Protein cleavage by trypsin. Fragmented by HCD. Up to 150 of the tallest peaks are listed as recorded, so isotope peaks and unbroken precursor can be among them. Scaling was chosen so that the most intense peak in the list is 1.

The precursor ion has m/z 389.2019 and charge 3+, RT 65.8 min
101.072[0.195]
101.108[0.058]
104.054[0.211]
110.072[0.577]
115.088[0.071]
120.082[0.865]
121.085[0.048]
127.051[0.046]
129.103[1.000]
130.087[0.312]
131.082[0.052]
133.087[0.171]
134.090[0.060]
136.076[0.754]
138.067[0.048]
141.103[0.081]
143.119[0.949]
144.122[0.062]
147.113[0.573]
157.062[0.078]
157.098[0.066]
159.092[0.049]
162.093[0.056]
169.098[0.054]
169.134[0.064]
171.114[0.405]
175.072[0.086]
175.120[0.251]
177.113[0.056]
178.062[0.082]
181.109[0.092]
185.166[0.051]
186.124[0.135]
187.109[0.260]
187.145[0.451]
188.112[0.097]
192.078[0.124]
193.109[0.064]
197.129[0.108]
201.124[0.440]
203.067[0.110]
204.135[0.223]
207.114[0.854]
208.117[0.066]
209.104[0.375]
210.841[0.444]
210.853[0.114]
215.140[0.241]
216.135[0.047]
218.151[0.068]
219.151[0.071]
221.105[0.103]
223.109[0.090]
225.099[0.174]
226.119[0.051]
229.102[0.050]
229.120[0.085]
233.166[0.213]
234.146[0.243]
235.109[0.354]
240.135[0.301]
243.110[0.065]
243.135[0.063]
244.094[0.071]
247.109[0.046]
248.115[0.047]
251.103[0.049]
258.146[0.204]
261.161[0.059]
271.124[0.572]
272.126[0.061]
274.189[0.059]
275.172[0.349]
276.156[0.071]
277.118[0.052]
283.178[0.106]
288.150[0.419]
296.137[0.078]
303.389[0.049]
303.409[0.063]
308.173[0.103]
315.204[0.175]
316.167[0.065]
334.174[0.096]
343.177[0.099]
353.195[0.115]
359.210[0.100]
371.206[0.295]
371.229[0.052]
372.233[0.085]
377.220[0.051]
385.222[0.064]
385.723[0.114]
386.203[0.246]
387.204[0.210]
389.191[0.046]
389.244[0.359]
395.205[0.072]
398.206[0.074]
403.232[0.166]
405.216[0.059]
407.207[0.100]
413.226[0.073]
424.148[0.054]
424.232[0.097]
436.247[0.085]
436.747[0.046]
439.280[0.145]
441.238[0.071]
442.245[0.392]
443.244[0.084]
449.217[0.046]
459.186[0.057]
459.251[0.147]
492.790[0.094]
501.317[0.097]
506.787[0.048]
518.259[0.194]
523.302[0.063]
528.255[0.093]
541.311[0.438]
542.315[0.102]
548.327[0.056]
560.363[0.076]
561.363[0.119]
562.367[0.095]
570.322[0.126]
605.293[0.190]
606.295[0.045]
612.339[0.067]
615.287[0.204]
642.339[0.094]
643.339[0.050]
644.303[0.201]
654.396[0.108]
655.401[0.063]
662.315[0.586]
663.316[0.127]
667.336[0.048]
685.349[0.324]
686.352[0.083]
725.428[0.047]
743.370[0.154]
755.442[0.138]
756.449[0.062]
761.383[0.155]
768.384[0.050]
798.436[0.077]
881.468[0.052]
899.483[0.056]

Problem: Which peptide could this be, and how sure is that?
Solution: AVSFVGSDQAGK
Certainty: 0.99
Alternative assignments: nothing close

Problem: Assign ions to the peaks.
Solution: 101.07 imm Q, 101.11 imm K, 120.08 imm F, 121.09 imm F+i, 129.10 y1-H2O, 130.09 y1-NH3, 143.12 a2, 144.12 a2+i, 147.11 y1, 171.11 b2, 186.12 y2-H2O, 187.11 y2-NH3, 204.14 y2, 240.14 b3-H2O, 258.15 b3, 275.17 y3, 377.22 a4, 385.22 y4-H2O, 386.20 y4-NH3, 403.23 y4, 405.22 b4, 518.26 y5, 605.29 y6, 606.30 y6+i, 644.30 y7-H2O, 662.32 y7, 663.32 y7+i, 743.37 y8-H2O, 761.38 y8

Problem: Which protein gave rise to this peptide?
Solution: Probable methylmalonate-semialdehyde/malonate-semialdehyde dehydrogenase [acylating], mitochondrial (CG17896, Q7KW39), residues 242 to 253; the same sequence is also encoded elsewhere (other genes: 2).

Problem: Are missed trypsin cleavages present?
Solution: Count: 0.

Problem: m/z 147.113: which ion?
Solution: It is y1 at m/z 147.113: the last residue (K), charge 1+.